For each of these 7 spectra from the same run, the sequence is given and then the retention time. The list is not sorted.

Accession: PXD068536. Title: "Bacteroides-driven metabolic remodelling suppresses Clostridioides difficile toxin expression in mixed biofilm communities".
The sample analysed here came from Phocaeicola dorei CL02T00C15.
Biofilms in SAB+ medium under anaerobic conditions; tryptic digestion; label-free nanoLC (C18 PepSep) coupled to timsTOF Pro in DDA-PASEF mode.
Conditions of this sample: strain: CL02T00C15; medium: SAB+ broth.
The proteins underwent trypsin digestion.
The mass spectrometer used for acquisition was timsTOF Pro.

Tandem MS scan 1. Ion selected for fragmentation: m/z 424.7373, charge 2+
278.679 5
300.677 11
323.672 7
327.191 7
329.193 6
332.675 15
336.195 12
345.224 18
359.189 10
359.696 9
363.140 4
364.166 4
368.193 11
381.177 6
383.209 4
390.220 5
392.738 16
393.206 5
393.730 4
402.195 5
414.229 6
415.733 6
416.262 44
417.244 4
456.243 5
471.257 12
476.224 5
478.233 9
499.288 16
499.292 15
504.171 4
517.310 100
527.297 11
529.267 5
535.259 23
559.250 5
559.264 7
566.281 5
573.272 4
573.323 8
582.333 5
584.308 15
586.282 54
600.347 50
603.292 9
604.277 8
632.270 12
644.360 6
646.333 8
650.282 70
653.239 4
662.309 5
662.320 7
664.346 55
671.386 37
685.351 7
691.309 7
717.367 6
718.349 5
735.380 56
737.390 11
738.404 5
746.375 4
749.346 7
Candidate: LAM[Oxidation]TAAVR (99%)
Labelled peaks:
* 517.31 = y(5)
* 735.38 = y(7)
* 664.35 = y(6)
* 600.35 = y(6)-CH4SO
* 416.26 = y(4)
* 671.39 = y(7)-CH4SO
* 345.22 = y(3)
* 392.74 = prec-CH4SO²⁺
* 332.68 = y(6)²⁺
* 499.29 = y(5)-H2O
* 336.20 = y(7)-CH4SO²⁺
* 300.68 = y(6)-CH4SO²⁺
* 368.19 = y(7)²⁺
* 359.19 = y(7)-H2O²⁺
* 646.33 = y(6)-H2O
* 323.67 = y(6)-H2O²⁺
* 415.73 = prec-H2O²⁺
* 717.37 = y(7)-H2O
* 718.35 = y(7)-NH3
RT: 20.4 min

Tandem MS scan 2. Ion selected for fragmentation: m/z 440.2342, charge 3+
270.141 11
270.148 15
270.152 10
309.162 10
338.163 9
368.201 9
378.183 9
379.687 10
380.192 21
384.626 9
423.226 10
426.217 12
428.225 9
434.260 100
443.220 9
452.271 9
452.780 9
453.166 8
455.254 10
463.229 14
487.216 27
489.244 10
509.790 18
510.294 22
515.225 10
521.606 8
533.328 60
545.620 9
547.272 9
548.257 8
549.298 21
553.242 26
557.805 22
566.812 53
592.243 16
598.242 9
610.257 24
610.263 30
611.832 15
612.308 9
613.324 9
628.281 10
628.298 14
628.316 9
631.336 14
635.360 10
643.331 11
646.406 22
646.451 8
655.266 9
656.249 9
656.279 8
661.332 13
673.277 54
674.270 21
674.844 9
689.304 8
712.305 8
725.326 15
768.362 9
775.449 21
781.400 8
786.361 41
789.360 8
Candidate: GENDKELVSTVK (99%)
Labelled peaks:
* 434.26 = y(4)
* 533.33 = y(5)
* 673.28 = b(6)
* 566.81 = y(10)²⁺
* 786.36 = b(7)
* 487.22 = internal ENDK
* 510.29 = y(9)²⁺ iso1
* 557.81 = y(10)-H2O²⁺
* 646.41 = y(6)
* 775.45 = y(7)
* 509.79 = y(9)²⁺
* 631.34 = y(11)²⁺
* 443.22 = b(8)²⁺
* 655.27 = b(6)-H2O
* 656.25 = b(6)-NH3
RT: 25.0 min

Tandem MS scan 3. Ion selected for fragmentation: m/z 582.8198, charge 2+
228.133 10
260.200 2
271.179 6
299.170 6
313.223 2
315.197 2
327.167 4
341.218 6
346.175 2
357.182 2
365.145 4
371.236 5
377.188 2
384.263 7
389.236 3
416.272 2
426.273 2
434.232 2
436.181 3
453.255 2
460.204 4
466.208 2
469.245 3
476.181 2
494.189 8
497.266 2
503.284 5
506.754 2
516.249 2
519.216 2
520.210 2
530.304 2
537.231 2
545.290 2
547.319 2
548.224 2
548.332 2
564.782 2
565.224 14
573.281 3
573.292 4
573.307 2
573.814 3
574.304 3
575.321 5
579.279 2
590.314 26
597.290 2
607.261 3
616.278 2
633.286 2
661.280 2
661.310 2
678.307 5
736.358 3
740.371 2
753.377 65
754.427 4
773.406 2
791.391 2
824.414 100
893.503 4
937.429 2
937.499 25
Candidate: GGIIAYSNEIK (99%)
Labelled peaks:
* 824.41 = y(7)
* 753.38 = y(6)
* 590.31 = y(5)
* 937.50 = y(8)
* 228.13 = b(3)
* 494.19 = internal YSNE
* 341.22 = b(4)
* 575.32 = b(6)
* 503.28 = y(4)
* 371.24 = y(3)-H2O
* 365.15 = internal YSN
* 573.29 = y(5)-NH3
* 469.25 = y(8)²⁺
* 736.36 = y(6)-NH3
* 389.24 = y(3)
* 436.18 = internal AYSN
* 573.81 = prec-H2O²⁺
* 574.30 = prec-NH3²⁺
* 260.20 = y(2)
* 313.22 = a(4)
* 547.32 = a(6)
* 377.19 = y(6)²⁺
* 545.29 = y(10)-H2O²⁺
RT: 36.9 min

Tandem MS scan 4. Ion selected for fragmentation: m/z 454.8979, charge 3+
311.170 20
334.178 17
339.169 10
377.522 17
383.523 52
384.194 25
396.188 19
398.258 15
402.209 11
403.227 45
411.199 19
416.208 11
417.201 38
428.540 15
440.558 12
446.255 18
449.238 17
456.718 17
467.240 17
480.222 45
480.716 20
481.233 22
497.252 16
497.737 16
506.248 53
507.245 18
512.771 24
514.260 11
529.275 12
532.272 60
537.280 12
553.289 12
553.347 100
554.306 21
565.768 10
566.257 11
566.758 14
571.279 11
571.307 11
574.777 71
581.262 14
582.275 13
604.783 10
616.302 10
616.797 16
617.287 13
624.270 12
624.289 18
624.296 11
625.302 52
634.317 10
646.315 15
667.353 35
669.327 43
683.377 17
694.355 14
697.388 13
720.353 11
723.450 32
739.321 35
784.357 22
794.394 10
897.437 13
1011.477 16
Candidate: LTHNLDHELDR (99%)
Labelled peaks:
* 574.78 = y(9)²⁺
* 532.27 = y(4)
* 506.25 = y(8)²⁺
* 625.30 = y(10)²⁺
* 480.22 = internal HNLD
* 403.23 = y(3)
* 669.33 = y(5)
* 417.20 = y(10)³⁺
* 784.36 = y(6)
* 616.80 = y(10)-NH3²⁺
* 1011.48 = y(8)
* 497.74 = y(8)-NH3²⁺
* 566.76 = y(9)-NH3²⁺ iso1
* 694.36 = b(6)
* 897.44 = y(7)
* 537.28 = b(9)²⁺
* 566.26 = y(9)-NH3²⁺
* 514.26 = y(4)-H2O
* 416.21 = b(7)²⁺
* 339.17 = b(6)-NH3²⁺
* 616.30 = y(10)-H2O²⁺
* 565.77 = y(9)-H2O²⁺
RT: 24.2 min

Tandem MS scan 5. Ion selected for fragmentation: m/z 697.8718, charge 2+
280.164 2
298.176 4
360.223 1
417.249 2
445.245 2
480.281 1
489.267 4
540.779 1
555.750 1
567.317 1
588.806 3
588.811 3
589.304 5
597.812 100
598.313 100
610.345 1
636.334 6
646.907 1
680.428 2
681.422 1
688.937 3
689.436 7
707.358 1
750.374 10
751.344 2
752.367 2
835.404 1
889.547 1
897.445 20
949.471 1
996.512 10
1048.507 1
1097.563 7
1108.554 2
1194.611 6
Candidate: SIPTVFNFENVK (99%)
Labelled peaks:
* 598.31 = y(10)²⁺ iso1
* 597.81 = y(10)²⁺
* 897.45 = y(7)
* 750.37 = y(6)
* 996.51 = y(8)
* 1097.56 = y(9)
* 636.33 = y(5)
* 1194.61 = y(10)
* 589.30 = y(10)-NH3²⁺
* 489.27 = y(4)
* 298.18 = b(3)
* 588.81 = y(10)-H2O²⁺
* 280.16 = b(3)-H2O
* 445.25 = internal PTVF
* 480.28 = b(5)-H2O
* 360.22 = y(3)
RT: 49.5 min

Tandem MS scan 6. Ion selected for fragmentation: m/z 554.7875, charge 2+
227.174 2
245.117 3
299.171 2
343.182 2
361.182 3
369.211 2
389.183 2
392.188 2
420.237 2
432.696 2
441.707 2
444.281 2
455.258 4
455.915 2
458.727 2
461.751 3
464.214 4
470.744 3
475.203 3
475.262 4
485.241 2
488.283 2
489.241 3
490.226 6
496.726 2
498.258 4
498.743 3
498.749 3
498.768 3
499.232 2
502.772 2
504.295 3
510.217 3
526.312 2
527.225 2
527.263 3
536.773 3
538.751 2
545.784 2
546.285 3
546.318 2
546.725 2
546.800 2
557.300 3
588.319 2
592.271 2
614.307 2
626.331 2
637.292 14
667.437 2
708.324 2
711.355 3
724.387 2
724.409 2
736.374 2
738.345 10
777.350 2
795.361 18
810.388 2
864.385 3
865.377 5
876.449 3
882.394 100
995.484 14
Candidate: IISGTFEGER (99%)
Labelled peaks:
* 882.39 = y(8)
* 795.36 = y(7)
* 995.48 = y(9)
* 637.29 = y(5)
* 738.35 = y(6)
* 490.23 = y(4)
* 865.38 = y(8)-NH3
* 864.39 = y(8)-H2O
* 489.24 = y(9)-H2O²⁺
* 361.18 = y(3)
* 546.29 = prec-H2O²⁺ iso1
* 389.18 = y(7)-H2O²⁺
* 227.17 = b(2)
* 545.78 = prec-H2O²⁺
* 777.35 = y(7)-H2O
* 432.70 = y(8)-H2O²⁺
* 441.71 = y(8)²⁺
RT: 30.4 min

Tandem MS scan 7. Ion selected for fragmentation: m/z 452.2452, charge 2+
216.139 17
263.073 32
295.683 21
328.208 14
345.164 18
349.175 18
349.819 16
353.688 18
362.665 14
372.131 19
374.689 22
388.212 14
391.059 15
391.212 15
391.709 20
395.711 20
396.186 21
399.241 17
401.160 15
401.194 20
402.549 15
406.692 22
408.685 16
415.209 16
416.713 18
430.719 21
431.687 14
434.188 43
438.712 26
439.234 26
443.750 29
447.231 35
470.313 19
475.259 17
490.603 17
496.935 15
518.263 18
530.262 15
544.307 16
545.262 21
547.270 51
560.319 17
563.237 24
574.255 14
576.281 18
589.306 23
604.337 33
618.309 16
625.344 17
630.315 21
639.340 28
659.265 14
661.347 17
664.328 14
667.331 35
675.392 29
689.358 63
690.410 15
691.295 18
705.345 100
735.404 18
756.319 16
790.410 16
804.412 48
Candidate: VVSAIGDDK (99%)
Labelled peaks:
* 705.35 = y(7)
* 547.27 = y(5)
* 804.41 = y(8)
* 434.19 = y(4)
* 618.31 = y(6)
RT: 22.3 min